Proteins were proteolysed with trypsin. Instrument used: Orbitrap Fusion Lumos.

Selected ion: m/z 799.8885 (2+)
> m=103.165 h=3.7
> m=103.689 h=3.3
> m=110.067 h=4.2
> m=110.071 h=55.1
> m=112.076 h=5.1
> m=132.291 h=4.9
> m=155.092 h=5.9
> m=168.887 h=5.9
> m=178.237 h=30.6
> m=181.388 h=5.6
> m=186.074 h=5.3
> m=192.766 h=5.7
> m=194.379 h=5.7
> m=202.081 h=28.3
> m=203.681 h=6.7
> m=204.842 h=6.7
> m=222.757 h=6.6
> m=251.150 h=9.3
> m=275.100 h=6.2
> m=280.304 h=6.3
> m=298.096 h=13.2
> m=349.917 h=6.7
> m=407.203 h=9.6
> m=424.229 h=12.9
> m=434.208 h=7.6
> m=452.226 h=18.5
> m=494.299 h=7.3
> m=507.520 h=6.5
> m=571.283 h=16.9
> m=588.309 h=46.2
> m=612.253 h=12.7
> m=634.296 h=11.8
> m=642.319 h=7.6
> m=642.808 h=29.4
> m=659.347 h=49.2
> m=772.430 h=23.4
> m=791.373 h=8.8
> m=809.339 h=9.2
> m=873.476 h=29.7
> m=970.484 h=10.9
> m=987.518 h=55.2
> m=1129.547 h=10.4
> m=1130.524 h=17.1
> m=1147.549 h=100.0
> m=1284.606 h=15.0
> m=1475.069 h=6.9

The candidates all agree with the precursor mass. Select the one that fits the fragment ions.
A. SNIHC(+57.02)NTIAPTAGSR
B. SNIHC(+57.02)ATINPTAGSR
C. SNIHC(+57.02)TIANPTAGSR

SNIHC(+57.02)NTIAPTAGSR, option A.

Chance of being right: 99%
Peak annotations:
- y6, 588.309
- y7, 659.347
- y8, 772.430
- y9, 873.476
- y10, 987.518
- y11, 1147.549
- y12, 1284.606
- y12^2+, 642.808
- b2, 202.081
- b4, 452.226
- b5, 612.253
- y6-NH3, 571.283
- y7-NH3, 642.319
- y10-NH3, 970.484
- y11-H2O, 1129.547
- y11-NH3, 1130.524
- y12-NH3^2+, 634.296
- b7-H2O, 809.339
- a4, 424.229
- prec-NH3^2+, 791.373
- int IH, 251.150
- int HC(+57.02), 298.096
- H immonium, 110.071